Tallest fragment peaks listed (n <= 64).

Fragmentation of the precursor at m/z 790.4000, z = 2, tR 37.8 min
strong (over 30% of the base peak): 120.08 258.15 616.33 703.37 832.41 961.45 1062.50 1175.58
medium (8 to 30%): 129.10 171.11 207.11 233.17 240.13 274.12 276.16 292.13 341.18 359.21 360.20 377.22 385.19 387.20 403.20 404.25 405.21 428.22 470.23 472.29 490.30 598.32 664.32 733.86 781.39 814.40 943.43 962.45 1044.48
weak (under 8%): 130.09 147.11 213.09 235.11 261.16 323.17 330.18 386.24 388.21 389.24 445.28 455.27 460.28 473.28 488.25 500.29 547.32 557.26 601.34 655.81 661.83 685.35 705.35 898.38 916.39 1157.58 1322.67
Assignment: LGSFLTEESPDKEK 99%
Modifications: none
Calculated mass: 1578.7777 Da
Explained intensity: 81%
Cleavages seen: 12 of 13
Source protein: Rho guanine nucleotide exchange factor 35 (ARHGEF35, A5YM69)
Position in protein: 466-479
Organism: Homo sapiens
Order not fixed by the main ion series: P10-D11
Fragment assignments: 120.08 = immonium F, 129.10 = y1-H2O, 130.09 = y1-NH3, 147.11 = y1, 171.11 = b2, 207.11 = int. SF-CO, 213.09 = int. PD, 233.17 = int. FL-CO, 235.11 = int. SF, 240.13 = b3-H2O, 258.15 = b3, 261.16 = int. FL, 274.12 = int. GSF-H2O, 276.16 = y2, 292.13 = int. GSF, 341.18 = int. PDK, 377.22 = a4, 386.24 = y3-H2O, 387.20 = b4-H2O, 404.25 = y3, 405.21 = b4, 428.22 = int. SPDK, 470.23 = int. PDKE, 500.29 = b5-H2O, 598.32 = y5-H2O, 601.34 = b6-H2O, 616.33 = y5, 661.83 = y11²⁺, 685.35 = y6-H2O, 703.37 = y6, 705.35 = y12²⁺, 733.86 = y13²⁺, 781.39 = p-H2O²⁺, 814.40 = y7-H2O, 832.41 = y7, 943.43 = y8-H2O, 961.45 = y8, 1044.48 = y9-H2O, 1062.50 = y9, 1157.58 = y10-H2O, 1175.58 = y10

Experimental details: The sample under study is from Homo sapiens. The fragmentation method was HCD.